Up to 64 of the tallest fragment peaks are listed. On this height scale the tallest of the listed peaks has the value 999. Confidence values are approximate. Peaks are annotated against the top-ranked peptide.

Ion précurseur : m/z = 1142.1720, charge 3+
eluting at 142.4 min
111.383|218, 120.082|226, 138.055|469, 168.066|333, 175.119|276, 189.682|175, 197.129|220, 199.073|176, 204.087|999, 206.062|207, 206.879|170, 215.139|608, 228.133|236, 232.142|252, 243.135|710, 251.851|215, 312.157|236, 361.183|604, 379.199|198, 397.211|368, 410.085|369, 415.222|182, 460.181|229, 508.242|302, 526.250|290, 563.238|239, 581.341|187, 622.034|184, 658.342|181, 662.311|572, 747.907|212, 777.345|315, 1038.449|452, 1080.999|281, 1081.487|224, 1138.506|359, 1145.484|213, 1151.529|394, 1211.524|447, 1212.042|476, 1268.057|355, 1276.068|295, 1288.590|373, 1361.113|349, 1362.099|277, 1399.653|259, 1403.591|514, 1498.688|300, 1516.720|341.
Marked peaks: imm F at 120.082, y1 at 175.119, a2 at 215.139, internal-LN at 228.133, y2 at 232.142, b2 at 243.135, y3 at 361.183, b4-H2O at 397.211, b4 at 415.222, b5-H2O at 526.250, y5 at 563.238, y6 at 662.311, y7 at 777.345, y9 at 1038.449, y10 at 1151.529, y21(2+) at 1211.524, y22(2+) at 1276.068, y11 at 1288.590, y24(2+) at 1361.113, y12 at 1403.591, y13-H2O at 1498.688, y13 at 1516.720
Possible sequences: {"ELATEC[+57.0215]GLEFDEENTAVIDHLNFDVSDEGR": "very high, 99%"}
Modifications: carbamidomethylation on C6 | Chemical formula: C144H218N38O57S | Calculated monoisotopic mass: 3423.5049 Da | Mass error: -3.1 ppm | Matched intensity: 52% | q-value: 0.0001 | Precursor neutral mass: 3423.494 Da

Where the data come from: The analysed material came from Dreissena rostriformis bugensis. Experimental condition: material: digestive gland. Digested with trypsin. MS/MS acquired on Q Exactive HF-X.